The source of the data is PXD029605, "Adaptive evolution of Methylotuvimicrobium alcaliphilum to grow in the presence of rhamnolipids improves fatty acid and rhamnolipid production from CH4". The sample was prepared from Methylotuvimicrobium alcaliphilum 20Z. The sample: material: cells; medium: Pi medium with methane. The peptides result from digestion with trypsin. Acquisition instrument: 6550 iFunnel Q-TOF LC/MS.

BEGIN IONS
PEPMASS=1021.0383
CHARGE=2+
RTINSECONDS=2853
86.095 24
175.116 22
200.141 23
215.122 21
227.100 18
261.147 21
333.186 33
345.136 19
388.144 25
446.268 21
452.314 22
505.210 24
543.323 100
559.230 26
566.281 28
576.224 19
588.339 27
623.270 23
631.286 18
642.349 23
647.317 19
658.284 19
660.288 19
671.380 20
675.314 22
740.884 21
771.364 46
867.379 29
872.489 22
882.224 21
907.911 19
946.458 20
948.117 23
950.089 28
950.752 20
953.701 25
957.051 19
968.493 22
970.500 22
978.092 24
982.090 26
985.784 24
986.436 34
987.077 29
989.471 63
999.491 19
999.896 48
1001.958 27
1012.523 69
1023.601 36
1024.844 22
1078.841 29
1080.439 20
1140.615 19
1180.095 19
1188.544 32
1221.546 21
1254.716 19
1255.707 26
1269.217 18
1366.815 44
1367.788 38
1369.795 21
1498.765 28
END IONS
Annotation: y1 (175.116), y3 (333.186), y4 (446.268), y5 (543.323), y6 (671.380), y10 (1140.615), b5 (505.210), b7 (675.314), b14 (1498.765), b7-NH3 (658.284), b8-NH3 (771.364), a7 (647.317), parent-NH3++ (1012.523), immonium L/I (86.095)
Call: FDGNAAVILNNQLQPLGTR
Reliability: 0.90
Mods: none; Molecular formula: C89H145N27O28; Calculated monoisotopic mass: 2040.0752 Da; Precursor error: -6.5 ppm; Matched intensity: 27%; Bond coverage: 8 of 18; Taxon: Methylotuvimicrobium alcaliphilum; Precursor neutral mass: 2040.062 Da; Residues the ladder does not order: F1-A5, A6-V7, N10-L13, G17-T18